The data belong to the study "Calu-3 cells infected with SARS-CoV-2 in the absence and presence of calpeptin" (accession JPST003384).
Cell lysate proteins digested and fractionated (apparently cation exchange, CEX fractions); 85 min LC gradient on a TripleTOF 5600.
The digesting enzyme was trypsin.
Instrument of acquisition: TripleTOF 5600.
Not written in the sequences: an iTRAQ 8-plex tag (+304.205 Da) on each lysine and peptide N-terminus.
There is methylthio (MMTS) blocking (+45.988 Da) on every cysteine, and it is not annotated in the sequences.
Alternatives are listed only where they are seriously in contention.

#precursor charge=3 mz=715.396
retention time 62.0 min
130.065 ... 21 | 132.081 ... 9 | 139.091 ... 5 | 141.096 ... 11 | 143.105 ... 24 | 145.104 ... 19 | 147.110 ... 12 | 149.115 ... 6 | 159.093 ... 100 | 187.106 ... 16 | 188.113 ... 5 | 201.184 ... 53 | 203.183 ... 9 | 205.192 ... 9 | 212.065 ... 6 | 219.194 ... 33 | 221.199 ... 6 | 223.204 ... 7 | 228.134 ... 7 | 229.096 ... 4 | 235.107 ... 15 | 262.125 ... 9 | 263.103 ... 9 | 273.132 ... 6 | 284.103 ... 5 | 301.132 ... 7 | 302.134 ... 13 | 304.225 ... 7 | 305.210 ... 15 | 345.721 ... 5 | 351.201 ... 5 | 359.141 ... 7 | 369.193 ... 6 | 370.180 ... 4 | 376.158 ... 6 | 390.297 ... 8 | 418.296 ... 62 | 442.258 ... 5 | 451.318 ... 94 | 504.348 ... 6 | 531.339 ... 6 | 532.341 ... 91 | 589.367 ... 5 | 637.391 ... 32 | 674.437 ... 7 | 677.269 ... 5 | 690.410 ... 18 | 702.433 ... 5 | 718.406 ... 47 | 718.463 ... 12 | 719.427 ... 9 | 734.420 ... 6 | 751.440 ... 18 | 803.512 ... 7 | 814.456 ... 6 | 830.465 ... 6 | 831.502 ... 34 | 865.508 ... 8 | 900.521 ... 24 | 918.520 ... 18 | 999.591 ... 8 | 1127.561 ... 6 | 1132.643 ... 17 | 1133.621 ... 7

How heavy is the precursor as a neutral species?
Multiplying (m/z − 1.00728) by 3 gives a neutral mass of 2143.166 Da.

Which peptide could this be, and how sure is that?
LNWLSVDFNNWK
Estimated confidence: near certain, 99%

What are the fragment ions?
[(159.09, "imm W"), (187.11, "int SV"), (235.11, "int DF-CO"), (263.10, "int DF"), (273.13, "int NW-CO"), (301.13, "int NW"), (302.13, "int SVD"), (305.21, "cleaved tag"), (376.16, "int FNN"), (390.30, "a1"), (418.30, "b1"), (451.32, "y1"), (504.35, "a2"), (532.34, "b2"), (637.39, "y2"), (690.41, "a3"), (718.41, "b3"), (734.42, "y3-NH3"), (751.44, "y3"), (803.51, "a4"), (831.50, "b4"), (900.52, "b5-H2O"), (918.52, "b5"), (999.59, "b6-H2O"), (1127.56, "y6"), (1132.64, "b7")]

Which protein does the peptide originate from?
Prostaglandin E synthase 3 (PTGES3, Q15185), residues 96 to 107.

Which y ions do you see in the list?
y1, y2, y3 and y6.

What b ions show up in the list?
b1, b2, b3, b4, b5 and b7.

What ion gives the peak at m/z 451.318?
For m/z 451.318, the assignment is y1: the last residue (K), charge 1+.